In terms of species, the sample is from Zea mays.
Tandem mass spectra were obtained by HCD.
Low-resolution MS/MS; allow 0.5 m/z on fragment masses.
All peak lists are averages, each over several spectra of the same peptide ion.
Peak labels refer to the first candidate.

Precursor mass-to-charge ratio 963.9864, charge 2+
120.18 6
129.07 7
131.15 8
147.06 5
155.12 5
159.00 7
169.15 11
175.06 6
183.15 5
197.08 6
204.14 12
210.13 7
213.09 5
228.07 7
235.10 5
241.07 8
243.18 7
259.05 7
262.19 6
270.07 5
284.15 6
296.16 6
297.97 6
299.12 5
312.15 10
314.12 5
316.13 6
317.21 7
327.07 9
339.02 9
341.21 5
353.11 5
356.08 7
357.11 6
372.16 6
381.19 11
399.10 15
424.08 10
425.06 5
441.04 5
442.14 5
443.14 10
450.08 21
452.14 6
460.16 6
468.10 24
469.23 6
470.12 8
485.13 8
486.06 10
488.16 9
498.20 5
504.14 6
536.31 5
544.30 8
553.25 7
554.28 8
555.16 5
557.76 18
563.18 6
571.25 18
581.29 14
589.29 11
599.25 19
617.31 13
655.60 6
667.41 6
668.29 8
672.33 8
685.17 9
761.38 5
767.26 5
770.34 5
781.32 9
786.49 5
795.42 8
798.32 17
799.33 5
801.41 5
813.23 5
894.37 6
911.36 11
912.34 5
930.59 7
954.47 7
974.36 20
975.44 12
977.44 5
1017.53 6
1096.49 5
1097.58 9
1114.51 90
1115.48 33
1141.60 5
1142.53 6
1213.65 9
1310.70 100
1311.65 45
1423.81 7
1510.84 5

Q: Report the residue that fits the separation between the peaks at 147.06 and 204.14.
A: Spacing 57.08 -> glycine (G), residue mass 57.02.

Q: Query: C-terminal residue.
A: Lysine, symbol K.

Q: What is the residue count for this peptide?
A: It has 18 residues.

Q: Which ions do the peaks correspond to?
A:
147.06 → y1 +K
204.14 → y2 +G
317.21 → y3 +I
544.30 → y5 +NL
672.33 → y6 +Q
801.41 → y7 +E
930.59 → y8 +E
1017.53 → y9 +S
1114.51 → y10 +P
557.76 → y10 2+
1213.65 → y11 +V
1310.70 → y12 +P
1423.81 → y13 +L
1510.84 → y14 +S
259.05 → b2 +EE
316.13 → b3 +G
504.14 → b5 +TS
617.31 → b6 +L
129.07 → y1-H2O
1096.49 → y10-H2O
1097.58 → y10-NH3
241.07 → b2-H2O
297.97 → b3-H2O
399.10 → b4-H2O
486.06 → b5-H2O
599.25 → b6-H2O
795.42 → b8-H2O
589.29 → a6
1115.48 → y10 isotope
1311.65 → y12 isotope

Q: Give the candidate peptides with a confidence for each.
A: EEGTSLPVPSEEQNLIGK
P(correct): 99%
Other contenders: none in contention

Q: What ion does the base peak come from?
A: It is y12 at m/z 1310.70: the last 12 residues (PVPSEEQNLIGK), charge 1+.

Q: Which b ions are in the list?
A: b2, b3, b5 and b6.